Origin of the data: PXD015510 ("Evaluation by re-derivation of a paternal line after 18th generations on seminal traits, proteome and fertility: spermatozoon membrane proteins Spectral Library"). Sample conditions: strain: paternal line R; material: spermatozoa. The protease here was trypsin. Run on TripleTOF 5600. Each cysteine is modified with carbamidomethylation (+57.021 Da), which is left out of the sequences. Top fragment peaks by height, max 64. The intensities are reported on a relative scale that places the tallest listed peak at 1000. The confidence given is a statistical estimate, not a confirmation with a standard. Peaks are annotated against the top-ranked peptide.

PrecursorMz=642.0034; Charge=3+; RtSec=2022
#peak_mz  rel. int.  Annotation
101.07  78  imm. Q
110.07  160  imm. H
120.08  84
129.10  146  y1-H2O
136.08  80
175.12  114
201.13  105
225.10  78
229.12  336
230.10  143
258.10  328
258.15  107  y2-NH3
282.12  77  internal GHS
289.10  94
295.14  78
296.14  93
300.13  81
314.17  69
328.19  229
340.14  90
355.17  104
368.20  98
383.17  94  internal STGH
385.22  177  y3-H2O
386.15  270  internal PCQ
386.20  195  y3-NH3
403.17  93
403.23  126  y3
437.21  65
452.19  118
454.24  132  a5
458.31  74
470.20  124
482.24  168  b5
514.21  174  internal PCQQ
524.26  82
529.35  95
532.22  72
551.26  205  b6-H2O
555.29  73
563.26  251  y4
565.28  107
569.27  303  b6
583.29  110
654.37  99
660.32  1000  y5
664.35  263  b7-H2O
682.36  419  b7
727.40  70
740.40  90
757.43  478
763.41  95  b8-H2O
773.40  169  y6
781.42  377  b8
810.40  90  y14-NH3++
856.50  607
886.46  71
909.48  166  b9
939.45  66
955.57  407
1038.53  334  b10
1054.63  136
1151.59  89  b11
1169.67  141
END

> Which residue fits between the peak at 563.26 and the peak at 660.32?
Gap: 97.06 | Match: proline (P) | Residue mass: 97.05

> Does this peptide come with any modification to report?
None.

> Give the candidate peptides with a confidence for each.
VSTGHSIVQELLPCQQK (0.99)

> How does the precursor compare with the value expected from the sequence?
m/z (calc) = 642.0034; error = 0.0 ppm.

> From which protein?
MARVEL domain-containing protein (A0A5F9CPX4), residues 342 to 358; number of other genes with the same peptide: 1.